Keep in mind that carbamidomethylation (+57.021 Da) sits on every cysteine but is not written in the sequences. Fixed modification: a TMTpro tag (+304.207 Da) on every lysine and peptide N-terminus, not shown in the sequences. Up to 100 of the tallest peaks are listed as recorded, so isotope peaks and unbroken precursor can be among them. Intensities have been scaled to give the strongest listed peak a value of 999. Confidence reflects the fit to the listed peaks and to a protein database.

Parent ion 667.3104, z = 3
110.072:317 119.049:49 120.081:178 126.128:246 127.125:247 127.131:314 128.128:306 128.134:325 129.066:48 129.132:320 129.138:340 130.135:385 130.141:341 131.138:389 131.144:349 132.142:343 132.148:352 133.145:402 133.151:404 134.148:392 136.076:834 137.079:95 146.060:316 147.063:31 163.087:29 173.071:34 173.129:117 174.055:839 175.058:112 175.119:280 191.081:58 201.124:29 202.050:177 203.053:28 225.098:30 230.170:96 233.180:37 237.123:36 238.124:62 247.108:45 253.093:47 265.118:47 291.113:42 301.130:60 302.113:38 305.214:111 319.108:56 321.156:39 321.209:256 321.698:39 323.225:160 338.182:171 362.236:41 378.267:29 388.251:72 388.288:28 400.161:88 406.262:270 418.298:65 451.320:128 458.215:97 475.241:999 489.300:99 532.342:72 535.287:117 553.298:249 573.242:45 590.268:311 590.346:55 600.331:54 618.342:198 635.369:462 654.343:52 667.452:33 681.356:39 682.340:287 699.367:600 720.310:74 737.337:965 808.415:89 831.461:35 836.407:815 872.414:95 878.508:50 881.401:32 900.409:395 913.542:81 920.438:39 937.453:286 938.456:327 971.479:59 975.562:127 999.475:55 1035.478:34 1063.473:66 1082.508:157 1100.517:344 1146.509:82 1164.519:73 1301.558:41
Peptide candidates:
* TM[+15.9949]EW[+31.9898]YTVFDHYR - fairly high, 90%
Modifications: oxidation on M2 and dioxidation on W4
Formula: C85[13C]7H127N19[15N]2O27S
Matched intensity: 76%
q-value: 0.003
Organism: Python bivittatus
Neutral mass: 1998.909 Da
Annotated peaks:
mz,ion
110.072,Imm-H
120.081,Imm-F
126.128,tag reporter
127.125,tag reporter
127.131,tag reporter
128.128,tag reporter
128.134,tag reporter
129.132,tag reporter
129.138,tag reporter
130.135,tag reporter
130.141,tag reporter
131.138,tag reporter
131.144,tag reporter
132.142,tag reporter
132.148,tag reporter
133.145,tag reporter
133.151,tag reporter
134.148,tag reporter
136.076,Imm-Y
137.079,Imm-Y isotope
173.129,int. TV-CO
175.119,y1+
201.124,int. TV
225.098,int. DH-CO
237.123,int. YT-CO
238.124,y3++
247.108,int. YT-H2O
253.093,int. DH
265.118,int. YT
301.130,int. HY
305.214,intact tag
321.156,y2-NH3+
338.182,y2+
378.267,a1+
400.161,int. FDH
406.262,b1+
458.215,y3-NH3+
475.241,y3+
489.300,b2-CH4SO+
535.287,b2-H2O+
553.298,b2+
573.242,y4-NH3+
590.268,y4+
618.342,b3-CH4SO+
654.343,a3+
682.340,b3+
720.310,y5-NH3+
737.337,y5+
836.407,y6+
872.414,a4+
900.409,b4+
937.453,y7+
938.456,y7+ isotope
999.475,b5-CH4SO+
1035.478,a5+
1063.473,b5+
1082.508,y8-H2O+
1100.517,y8+
1146.509,b6-H2O+
1164.519,b6+
1301.558,y9-NH3+

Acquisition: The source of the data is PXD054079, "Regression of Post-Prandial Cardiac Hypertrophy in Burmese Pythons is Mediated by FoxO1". Source species: Python bivittatus. The proteins were cleaved with trypsin. Instrument | Q Exactive HF-X. Peaks come from MaxQuant's processed lists, in which most multiply charged fragments are given as 1+.